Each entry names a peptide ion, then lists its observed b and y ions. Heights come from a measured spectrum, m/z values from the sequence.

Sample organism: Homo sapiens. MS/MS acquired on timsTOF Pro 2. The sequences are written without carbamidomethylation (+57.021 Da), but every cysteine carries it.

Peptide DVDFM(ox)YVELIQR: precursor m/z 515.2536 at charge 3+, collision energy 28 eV
303.1775 | 78 (y2)
477.1980 | 100 (b4)
529.3456 | 84 (y4)
624.2334 | 83 (b5)
658.3882 | 82 (y5)
665.3290 | 96 (y10^2+)
787.2967 | 87 (b6)
920.5200 | 75 (y7)

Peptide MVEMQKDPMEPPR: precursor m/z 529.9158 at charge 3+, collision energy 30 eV
272.1717 | 35 (y2)
360.1588 | 58 (b3)
363.6838 | 29 (y6^2+)
369.2245 | 59 (y3)
485.2448 | 79 (y8^2+)
498.2671 | 67 (y4)
545.7401 | 62 (b9^2+)
549.2740 | 41 (y9^2+)
614.7943 | 85 (y10^2+)
629.3076 | 34 (y5)
679.3156 | 56 (y11^2+)
726.3604 | 100 (y6)
728.8498 | 51 (y12^2+)
747.3528 | 45 (b6)
841.3873 | 50 (y7)
862.3798 | 49 (b7)
959.4325 | 24 (b8)
969.4822 | 26 (y8)
1090.4730 | 39 (b9)
1097.5408 | 29 (y9)
1228.5813 | 29 (y10)

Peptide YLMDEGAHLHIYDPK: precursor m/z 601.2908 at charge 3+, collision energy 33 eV
244.1656 | 82 (y2)
277.1547 | 58 (b2)
359.1925 | 96 (y3)
443.2451 | 63 (y7^2+)
522.2559 | 34 (y4)
575.8038 | 74 (y10^2+)
640.3251 | 28 (y11^2+)
697.8386 | 100 (y12^2+)
763.3588 | 61 (y13^2+)
772.3988 | 64 (y6)
779.8534 | 59 (b13^2+)
819.9009 | 52 (y14^2+)
885.4829 | 6 (y7)
917.3822 | 20 (b8)
1022.5418 | 91 (y8)
1167.5251 | 40 (b10)

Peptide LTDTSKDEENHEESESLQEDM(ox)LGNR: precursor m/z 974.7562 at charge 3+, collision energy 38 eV
635.7809 | 43 (b11^2+)
700.3022 | 55 (b12^2+)
721.3298 | 53 (y6)
850.3723 | 86 (y7)
872.8608 | 84 (b15^2+)
916.3768 | 77 (b16^2+)
978.4309 | 27 (y8)
1016.9293 | 100 (y17^2+)
1036.9481 | 57 (b18^2+)
1081.4506 | 44 (y18^2+)
1374.5748 | 89 (b24^2+)

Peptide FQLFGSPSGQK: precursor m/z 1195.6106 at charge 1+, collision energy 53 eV
276.1343 | 95 (b2)
516.2776 | 57 (y5)
603.3097 | 34 (y6)
660.3311 | 100 (y7)
807.3995 | 63 (y8)
864.4250 | 54 (b8)
920.4836 | 31 (y9)
921.4465 | 13 (b9)
1049.5051 | 23 (b10)

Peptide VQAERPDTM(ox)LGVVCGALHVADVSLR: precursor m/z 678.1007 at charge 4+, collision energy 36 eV
228.1343 | 36 (b2)
375.2350 | 43 (y3)
448.7511 | 92 (y8^2+)
449.2249 | 33 (b8^2+)
474.3035 | 43 (y4)
505.2931 | 17 (y9^2+)
522.7426 | 37 (b9^2+)
540.8116 | 22 (y10^2+)
569.3224 | 29 (y11^2+)
584.3151 | 29 (b5)
589.3304 | 27 (y5)
607.7953 | 14 (b11^2+)
649.3377 | 86 (y12^2+)
657.3295 | 15 (b12^2+)
660.3675 | 100 (y6)
681.3679 | 29 (b6)
698.8719 | 76 (y13^2+)
748.4061 | 8 (y14^2+)
759.4359 | 75 (y7)
776.9169 | 39 (y15^2+)
796.3948 | 27 (b7)
833.4589 | 32 (y16^2+)
896.4948 | 81 (y8)
897.4424 | 34 (b8)
906.9766 | 22 (y17^2+)
975.9799 | 38 (b18^2+)
1009.5789 | 18 (y9)
1044.4779 | 30 (b9)
1080.6160 | 23 (y10)
1137.6375 | 22 (y11)
1157.5619 | 25 (b10)
1214.5834 | 23 (b11)
1297.6681 | 21 (y12)

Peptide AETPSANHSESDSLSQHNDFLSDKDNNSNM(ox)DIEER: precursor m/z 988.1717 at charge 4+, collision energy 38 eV
661.3151 | 100 (y5)
740.8203 | 16 (y12^2+)
922.3935 | 53 (y7)
1009.4255 | 40 (y8)
1226.4919 | 72 (b12)
1352.5383 | 85 (y11)
1514.6429 | 59 (b28^2+)

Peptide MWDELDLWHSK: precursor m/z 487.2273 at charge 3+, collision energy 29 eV
371.2037 | 64 (y3)
557.2831 | 70 (y4)
562.1966 | 45 (b4)
571.7775 | 100 (y9^2+)
657.2846 | 29 (b10^2+)
670.3671 | 49 (y5)
898.4781 | 44 (y7)

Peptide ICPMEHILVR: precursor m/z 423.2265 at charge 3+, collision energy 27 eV
274.1220 | 41 (b2)
384.6620 | 100 (b6^2+)
449.2524 | 74 (y7^2+)
497.7787 | 58 (y8^2+)
500.3555 | 29 (y4)
637.4144 | 29 (y5)
766.4570 | 31 (y6)
768.3168 | 19 (b6)
897.4975 | 23 (y7)

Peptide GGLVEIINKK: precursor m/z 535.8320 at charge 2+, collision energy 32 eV
275.2078 | 28 (y2)
389.2507 | 74 (y3)
456.2453 | 76 (b5)
502.3347 | 53 (y4)
615.4188 | 74 (y5)
744.4614 | 100 (y6)
843.5298 | 39 (y7)
924.5513 | 42 (b9)
956.6139 | 29 (y8)